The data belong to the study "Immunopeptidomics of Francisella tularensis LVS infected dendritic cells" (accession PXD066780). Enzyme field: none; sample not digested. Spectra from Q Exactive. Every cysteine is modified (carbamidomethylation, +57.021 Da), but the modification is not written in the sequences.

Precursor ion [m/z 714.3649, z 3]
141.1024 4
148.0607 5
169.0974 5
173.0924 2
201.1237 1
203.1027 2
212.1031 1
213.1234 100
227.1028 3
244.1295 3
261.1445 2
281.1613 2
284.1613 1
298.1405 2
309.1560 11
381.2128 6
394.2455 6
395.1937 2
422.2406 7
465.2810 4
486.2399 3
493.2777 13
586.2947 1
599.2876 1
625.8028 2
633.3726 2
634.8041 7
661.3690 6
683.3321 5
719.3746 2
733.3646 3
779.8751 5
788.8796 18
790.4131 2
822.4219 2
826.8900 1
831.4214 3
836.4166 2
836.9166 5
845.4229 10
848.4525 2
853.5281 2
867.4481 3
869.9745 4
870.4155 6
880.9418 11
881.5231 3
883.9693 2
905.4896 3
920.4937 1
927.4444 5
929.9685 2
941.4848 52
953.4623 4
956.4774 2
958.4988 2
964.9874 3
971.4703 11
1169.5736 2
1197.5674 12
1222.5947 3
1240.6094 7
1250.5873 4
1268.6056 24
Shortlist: {"EQRATFHTPEAPPNLAPAPP": "99%"}
Modified residues: none
Elemental formula: C96H145N27O29
Mass error: +1.3 ppm
Bonds covered: 12 of 19
Observed mass: 2140.073 Da
Marked peaks: 141.10 -> internal AP-28 | 169.10 -> internal AP | 173.09 -> internal AT | 212.10 -> internal PN | 213.12 -> y_2 | 227.10 -> internal PE | 284.16 -> y_3 | 298.14 -> internal PEA | 309.16 -> internal PPN | 381.21 -> y_4 | 395.19 -> internal PEAP | 422.24 -> internal PPNL | 486.24 -> b_8(2+) | 493.28 -> internal PPNLA | 586.29 -> b_5 | 599.29 -> b_10(2+) | 625.80 -> b_11-18(2+) | 634.80 -> b_11(2+) | 683.33 -> b_12(2+) | 733.36 -> b_6 | 779.88 -> b_14-18(2+) | 788.88 -> b_14(2+) | 836.42 -> b_15-18(2+) | 836.92 -> b_15-17(2+) | 845.42 -> b_15(2+) | 870.42 -> b_7 | 880.94 -> b_16(2+) | 953.46 -> b_8-18 | 956.48 -> b_18-17(2+) | 964.99 -> b_18(2+) | 971.47 -> b_8 | 1169.57 -> a_10 | 1197.57 -> b_10 | 1240.61 -> a_11 | 1250.59 -> b_11-18 | 1268.61 -> b_11